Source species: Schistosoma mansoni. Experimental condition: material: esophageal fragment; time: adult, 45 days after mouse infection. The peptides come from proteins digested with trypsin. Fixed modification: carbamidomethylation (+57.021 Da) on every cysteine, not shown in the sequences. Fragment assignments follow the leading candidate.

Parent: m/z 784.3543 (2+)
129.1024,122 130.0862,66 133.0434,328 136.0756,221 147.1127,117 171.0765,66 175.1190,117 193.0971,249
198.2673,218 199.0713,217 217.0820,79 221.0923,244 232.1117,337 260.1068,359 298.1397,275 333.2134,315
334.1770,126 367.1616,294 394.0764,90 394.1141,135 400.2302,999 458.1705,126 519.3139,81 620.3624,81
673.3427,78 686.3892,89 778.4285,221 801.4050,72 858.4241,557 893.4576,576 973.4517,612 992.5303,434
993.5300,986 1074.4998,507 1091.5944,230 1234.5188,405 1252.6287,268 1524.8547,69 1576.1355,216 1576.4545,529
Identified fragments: y1 +R 175.12 | y4 +PAG 400.23 | y6 +CI 673.34 | y7 +Q 801.41 | y8 +G 858.42 | y9 +N(deam) 973.45 | y10 +T 1074.50 | b2 +GY 221.09 | b3 +L 334.18 | a2 193.10 | imm. C(cam) 133.04 | imm. Y 136.08
Call: GYLCTN(deam)GQCIPAGR (confident)
Mods: deamidation on N6; Calculated monoisotopic mass: 1566.6919 Da; Error: +1.4 ppm; Intensity explained: 37%; Order taken from the database: G1-Y2, C9-I10, P11-G13